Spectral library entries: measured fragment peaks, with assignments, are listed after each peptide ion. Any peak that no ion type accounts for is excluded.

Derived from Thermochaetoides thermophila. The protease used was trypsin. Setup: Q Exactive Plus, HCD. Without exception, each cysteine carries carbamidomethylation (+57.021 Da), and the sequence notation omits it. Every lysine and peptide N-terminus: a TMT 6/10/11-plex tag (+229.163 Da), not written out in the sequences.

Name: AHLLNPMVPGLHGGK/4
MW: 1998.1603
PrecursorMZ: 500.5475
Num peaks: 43
110.071 14 imm. H
155.081 3 internal PG
201.106 7 internal PM-CO
212.103 4 internal NP
219.637 11 b2++
228.134 2 internal LN
229.100 15 internal PM
230.170 5 whole tag
268.165 3 internal PGL
276.178 16 b3++
301.207 10 b1+
314.192 21 y4++
328.168 6 internal PMV
332.720 6 b4++
343.143 6 internal NPM
367.232 4 internal VPGL
370.734 2 y5++
376.275 4 y1+
389.742 19 b5++
399.245 3 y6++
405.224 5 internal PGLH
407.904 5 y10+++
410.271 9 a2+
433.297 9 y2+
438.266 100 b2+
442.211 2 internal NPMV
447.771 74 y7++
462.246 2 internal PGLHG
490.319 47 y3+
497.306 17 y8++
503.788 2 b7++
504.291 2 b7++ iso1
523.355 6 a3+
551.350 39 b3+
562.826 4 y9++
611.353 15 y10++
627.378 18 y4+
664.435 10 b4+
740.462 2 y5+
778.478 13 b5+
797.483 5 y6+
894.536 40 y7+
993.607 3 y8+
Est. probability: 99%

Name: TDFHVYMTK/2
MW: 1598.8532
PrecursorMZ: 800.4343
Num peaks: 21
110.071 23 imm. H
230.170 92 whole tag
331.217 16 b1+
376.275 51 y1+
446.243 71 b2+
477.321 31 y2+
565.320 9 a3+
593.312 29 b3+
608.363 35 y3+
702.376 20 a4+
730.371 67 b4+
771.426 100 y4+
791.429 28 parent-H2O++
829.439 47 b5+
870.495 51 y5+
964.506 8 a6+
992.502 30 b6+
1007.553 33 y6+
1123.541 17 b7+
1154.621 38 y7+
1269.648 7 y8+
Est. probability: 99%

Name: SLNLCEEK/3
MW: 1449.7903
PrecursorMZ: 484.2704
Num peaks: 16
102.055 5 imm. E
133.043 22 imm. C(cam)
230.170 23 whole tag
317.202 7 b1+
376.275 48 y1+
430.286 18 b2+
487.308 8 y2-H2O+
505.318 39 y2+
516.335 8 a3+
544.328 100 b3+
616.350 15 y3-H2O+
629.418 13 a4+
634.360 49 y3+
657.414 31 b4+
794.391 16 y4+
817.441 4 b5+
Est. probability: 99%

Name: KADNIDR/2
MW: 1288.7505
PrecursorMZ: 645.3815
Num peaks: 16
175.119 89 y1+
230.170 23 whole tag
273.119 3 y2-NH3+
500.248 5 y4-NH3+
500.814 4 b5++
517.273 66 y4+
558.327 51 b6++
587.428 15 b1+
632.302 4 y5+
636.378 53 parent-H2O++
636.873 95 parent-NH3++
658.464 5 b2+
703.336 9 y6+
773.492 72 b3+
887.533 4 b4+
1115.645 100 b6+
Est. probability: 99%